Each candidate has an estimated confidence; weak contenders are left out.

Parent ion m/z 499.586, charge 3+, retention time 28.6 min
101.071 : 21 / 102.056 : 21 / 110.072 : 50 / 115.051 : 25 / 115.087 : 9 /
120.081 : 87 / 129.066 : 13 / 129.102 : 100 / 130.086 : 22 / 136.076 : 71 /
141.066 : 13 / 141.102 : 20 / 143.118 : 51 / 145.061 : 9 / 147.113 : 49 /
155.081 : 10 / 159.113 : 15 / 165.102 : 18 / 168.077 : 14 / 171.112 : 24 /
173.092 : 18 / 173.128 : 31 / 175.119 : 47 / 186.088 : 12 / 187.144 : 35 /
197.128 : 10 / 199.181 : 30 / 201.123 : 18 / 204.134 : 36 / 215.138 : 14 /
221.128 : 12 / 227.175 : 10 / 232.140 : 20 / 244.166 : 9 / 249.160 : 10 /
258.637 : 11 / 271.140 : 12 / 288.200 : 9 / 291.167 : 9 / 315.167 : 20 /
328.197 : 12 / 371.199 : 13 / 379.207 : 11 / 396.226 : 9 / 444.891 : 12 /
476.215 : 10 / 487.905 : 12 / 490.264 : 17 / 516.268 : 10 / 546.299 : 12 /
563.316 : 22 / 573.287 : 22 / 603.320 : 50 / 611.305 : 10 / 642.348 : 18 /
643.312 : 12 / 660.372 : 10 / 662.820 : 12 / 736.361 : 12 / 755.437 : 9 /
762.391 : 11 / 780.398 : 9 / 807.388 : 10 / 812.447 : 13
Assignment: FQK[GG]TAAYGHFGR (99%)
Mods: a diglycine remnant of ubiquitin on K3
Elemental formula: C68H97N21O18
Theoretical neutral mass: 1495.7320 Da
Backbone bonds with an ion: 8 of 11
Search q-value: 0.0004
Residues the ladder does not order: F1-Q2, K3-A5
Interpreted peaks: 175.119 [y(1)], 232.140 [y(2)], 379.207 [y(3)], 516.268 [y(4)], 258.637 [y(4)²⁺], 573.287 [y(5)], 736.361 [y(6)], 807.388 [y(7)], 611.305 [y(10)²⁺], 101.071 [Imm-Q], 110.072 [Imm-H], 120.081 [Imm-F], 136.076 [Imm-Y]

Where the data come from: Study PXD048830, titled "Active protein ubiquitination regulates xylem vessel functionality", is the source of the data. organism=Arabidopsis thaliana. Sample conditions: material: seedling; treatment: dexamethasone (DEX); dose: 10 uM; time: 6 h; medium: Murashige and Skoog medium; extract: ubiquitin remnant (K-ε-GG) peptide immunoprecipitation. The proteins had been digested by trypsin. MS2 spectra: HCD, acquired on Q Exactive Plus.